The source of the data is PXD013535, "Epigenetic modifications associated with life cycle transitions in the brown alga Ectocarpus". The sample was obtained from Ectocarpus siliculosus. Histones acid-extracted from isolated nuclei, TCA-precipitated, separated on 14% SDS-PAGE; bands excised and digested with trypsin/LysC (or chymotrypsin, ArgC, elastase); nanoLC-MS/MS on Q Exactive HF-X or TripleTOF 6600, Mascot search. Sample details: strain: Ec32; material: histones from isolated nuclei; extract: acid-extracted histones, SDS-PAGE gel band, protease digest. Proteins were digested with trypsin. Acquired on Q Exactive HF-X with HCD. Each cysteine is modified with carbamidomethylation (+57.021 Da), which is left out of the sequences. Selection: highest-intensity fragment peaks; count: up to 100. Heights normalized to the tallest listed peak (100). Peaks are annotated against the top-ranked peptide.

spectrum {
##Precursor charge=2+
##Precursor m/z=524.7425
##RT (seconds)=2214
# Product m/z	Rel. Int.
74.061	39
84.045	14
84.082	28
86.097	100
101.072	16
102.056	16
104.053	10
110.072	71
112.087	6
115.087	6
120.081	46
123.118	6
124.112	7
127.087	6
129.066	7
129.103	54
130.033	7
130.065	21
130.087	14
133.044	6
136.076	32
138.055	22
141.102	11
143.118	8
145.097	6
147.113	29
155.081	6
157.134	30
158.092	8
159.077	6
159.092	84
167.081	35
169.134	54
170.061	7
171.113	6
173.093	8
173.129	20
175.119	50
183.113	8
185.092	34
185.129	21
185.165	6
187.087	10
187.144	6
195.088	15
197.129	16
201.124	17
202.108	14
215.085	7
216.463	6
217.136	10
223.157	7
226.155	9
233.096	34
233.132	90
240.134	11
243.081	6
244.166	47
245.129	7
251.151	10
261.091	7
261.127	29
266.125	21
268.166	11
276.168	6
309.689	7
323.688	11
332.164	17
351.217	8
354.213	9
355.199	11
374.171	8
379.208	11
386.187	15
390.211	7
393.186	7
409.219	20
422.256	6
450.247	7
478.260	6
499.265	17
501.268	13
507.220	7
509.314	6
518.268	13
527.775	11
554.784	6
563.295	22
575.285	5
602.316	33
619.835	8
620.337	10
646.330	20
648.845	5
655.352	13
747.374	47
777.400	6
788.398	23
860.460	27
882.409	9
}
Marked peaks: 147.113 [y1]; 244.166 [y2]; 501.268 [y4]; 602.316 [y5]; 788.398 [y6]; 261.091 [b2]; 129.103 [y1-H2O]; 130.087 [y1-NH3]; 226.155 [y2-H2O]; 354.213 [y3-H2O]; 355.199 [y3-NH3]; 386.187 [y6-NH3++]; 243.081 [b2-H2O]; 102.056 [a1]; 233.096 [a2]; 74.061 [imm T]; 84.045 [imm E-H2O]; 84.082 [imm K-NH3]; 101.072 [imm Q]; 104.053 [imm M]; 159.092 [imm W]
Possible peptides:
1. EMWTEQPK 0.99
Modified residues: none; Molecular formula: C46H69N11O15S; Mass error: +0.9 ppm; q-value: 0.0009; Protein match: Small nuclear ribonucleoprotein Sm D2 (SmD2, D7FW42); Organism: Ectocarpus siliculosus; Measured neutral mass: 1047.470 Da